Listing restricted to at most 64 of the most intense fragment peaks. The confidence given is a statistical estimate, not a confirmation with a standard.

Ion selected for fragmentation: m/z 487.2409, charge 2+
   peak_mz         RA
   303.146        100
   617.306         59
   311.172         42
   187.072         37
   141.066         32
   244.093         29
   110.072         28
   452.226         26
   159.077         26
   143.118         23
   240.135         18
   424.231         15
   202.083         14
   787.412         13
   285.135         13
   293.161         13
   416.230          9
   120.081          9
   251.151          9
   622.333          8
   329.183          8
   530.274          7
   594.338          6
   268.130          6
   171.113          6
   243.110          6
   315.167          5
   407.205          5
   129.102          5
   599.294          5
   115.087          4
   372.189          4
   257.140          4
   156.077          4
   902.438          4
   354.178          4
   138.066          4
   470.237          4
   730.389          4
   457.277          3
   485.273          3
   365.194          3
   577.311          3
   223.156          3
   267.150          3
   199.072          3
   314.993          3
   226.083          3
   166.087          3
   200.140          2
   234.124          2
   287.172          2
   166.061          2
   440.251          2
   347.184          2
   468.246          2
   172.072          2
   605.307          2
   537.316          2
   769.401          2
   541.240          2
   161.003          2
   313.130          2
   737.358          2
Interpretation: ADGISNIHF - almost certain
Monoisotopic mass: 972.4665 Da | Precursor mass error: +0.8 ppm | Explained intensity: 66% | Backbone bonds with an ion: 8 of 8 | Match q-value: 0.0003 | Neutral mass: 972.467 Da
Labelled peaks:
m/z 110.072: immonium H
m/z 120.081: immonium F
m/z 143.118: internal GI-CO
m/z 159.077: a2
m/z 166.087: y1
m/z 171.113: internal GI
m/z 187.072: b2
m/z 202.083: internal SN
m/z 223.156: internal IH-CO
m/z 226.083: b3-H2O
m/z 244.093: b3
m/z 251.151: internal IH
m/z 285.135: y2-H2O
m/z 303.146: y2
m/z 315.167: internal ISN
m/z 365.194: internal NIH
m/z 372.189: internal GISN
m/z 416.230: y3
m/z 452.226: internal SNIH
m/z 530.274: y4
m/z 599.294: y5-H2O
m/z 617.306: y5
m/z 730.389: y6
m/z 769.401: y7-H2O
m/z 787.412: y7
m/z 902.438: y8

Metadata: The origin of the sample is Caenorhabditis elegans. Experimental condition: strain: syp-4::ha(ie29); gfp::cosa-1(meIs8); genotype: HA-tagged SYP-4, GFP-tagged COSA-1; material: meiotic nuclei from germline; time: young adult (48 hours after L1); medium: peptone-enriched nematode growth medium with E. coli OP50; treatment: bait: anti-HA antibody (SYP-4::HA); extract: anti-HA immunoprecipitation, in-gel digestion. Protease: chymotrypsin.